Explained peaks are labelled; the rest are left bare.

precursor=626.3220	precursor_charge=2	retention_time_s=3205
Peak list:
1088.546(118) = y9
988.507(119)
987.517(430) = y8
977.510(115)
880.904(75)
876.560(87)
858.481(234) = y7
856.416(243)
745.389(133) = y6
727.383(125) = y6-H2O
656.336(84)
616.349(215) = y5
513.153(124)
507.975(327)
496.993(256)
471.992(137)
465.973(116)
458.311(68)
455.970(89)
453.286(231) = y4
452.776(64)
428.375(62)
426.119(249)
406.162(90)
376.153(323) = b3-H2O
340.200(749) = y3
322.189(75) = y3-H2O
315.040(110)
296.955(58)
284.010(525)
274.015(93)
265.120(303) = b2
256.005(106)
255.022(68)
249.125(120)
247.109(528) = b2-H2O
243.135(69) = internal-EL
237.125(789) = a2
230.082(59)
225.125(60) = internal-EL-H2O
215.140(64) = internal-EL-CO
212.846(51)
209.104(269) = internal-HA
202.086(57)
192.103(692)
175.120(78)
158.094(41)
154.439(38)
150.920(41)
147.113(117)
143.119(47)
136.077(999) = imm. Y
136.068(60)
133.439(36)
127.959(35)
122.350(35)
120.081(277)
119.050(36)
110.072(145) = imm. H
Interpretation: YTELEYIHAL (high)
Modified residues: none; Mass error: +8.9 ppm; Backbone bonds with an ion: 7 of 9; Protein: Exocyst complex component 4 (EXOC4, Q96A65); Taxon: Homo sapiens; Neutral mass: 1250.629 Da; Stretches of unproven order: H8-L10

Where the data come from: Taxonomy: Homo sapiens. Peptide fragmentation: HCD.